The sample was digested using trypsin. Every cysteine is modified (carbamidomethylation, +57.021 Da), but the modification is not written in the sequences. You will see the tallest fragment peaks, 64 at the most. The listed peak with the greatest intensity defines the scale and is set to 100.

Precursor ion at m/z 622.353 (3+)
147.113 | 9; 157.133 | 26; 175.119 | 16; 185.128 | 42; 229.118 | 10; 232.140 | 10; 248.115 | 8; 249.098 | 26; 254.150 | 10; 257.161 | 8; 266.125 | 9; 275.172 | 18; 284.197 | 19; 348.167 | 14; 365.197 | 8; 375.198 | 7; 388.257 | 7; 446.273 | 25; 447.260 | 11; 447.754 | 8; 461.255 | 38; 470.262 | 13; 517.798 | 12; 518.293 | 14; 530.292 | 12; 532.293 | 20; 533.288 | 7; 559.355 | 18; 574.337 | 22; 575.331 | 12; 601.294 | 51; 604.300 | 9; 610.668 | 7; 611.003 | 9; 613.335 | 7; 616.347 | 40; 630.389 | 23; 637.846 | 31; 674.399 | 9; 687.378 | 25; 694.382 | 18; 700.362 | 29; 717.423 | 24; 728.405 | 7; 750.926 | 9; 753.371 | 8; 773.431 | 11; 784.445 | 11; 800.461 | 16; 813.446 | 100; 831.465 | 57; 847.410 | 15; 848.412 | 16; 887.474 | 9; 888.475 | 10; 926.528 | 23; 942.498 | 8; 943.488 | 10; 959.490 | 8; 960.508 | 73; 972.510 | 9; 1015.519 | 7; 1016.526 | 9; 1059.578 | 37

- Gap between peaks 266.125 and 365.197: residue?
  The observed gap, 99.072, agrees with the residue mass of valine (V), 99.068.

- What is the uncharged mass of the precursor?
  1864.037 Da. Working: subtract the proton mass 1.00728 from the m/z, then multiply by 3.

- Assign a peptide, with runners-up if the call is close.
  QHVIIPNHILVPEAER - very high, 99%

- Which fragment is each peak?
  175.119 -> y1+ | 248.115 -> b2-H2O+ | 249.098 -> b2-NH3+ | 266.125 -> b2+ | 348.167 -> b3-NH3+ | 365.197 -> b3+ | 375.198 -> y3+ | 461.255 -> b4-NH3+ | 470.262 -> b8++ | 517.798 -> b9-H2O++ | 518.293 -> b9-NH3++ | 532.293 -> y9++ | 574.337 -> b5-NH3+ | 575.331 -> internal-PNHIL | 601.294 -> y5+ | 616.347 -> p-H2O+++ | 637.846 -> y11++ | 674.399 -> internal-PNHILV | 694.382 -> y12++ | 700.362 -> y6+ | 750.926 -> y13++ | 784.445 -> b7-H2O+ | 800.461 -> y14++ | 813.446 -> y7+ | 926.528 -> y8+

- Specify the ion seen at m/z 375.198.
  m/z 375.198, ion y3+, the last 3 residues (AER), charge 1+.

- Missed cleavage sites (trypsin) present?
  None.

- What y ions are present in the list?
  y1, y3, y5, y6, y7, y8, y9, y11, y12, y13 and y14.

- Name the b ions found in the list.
  b2, b3 and b8.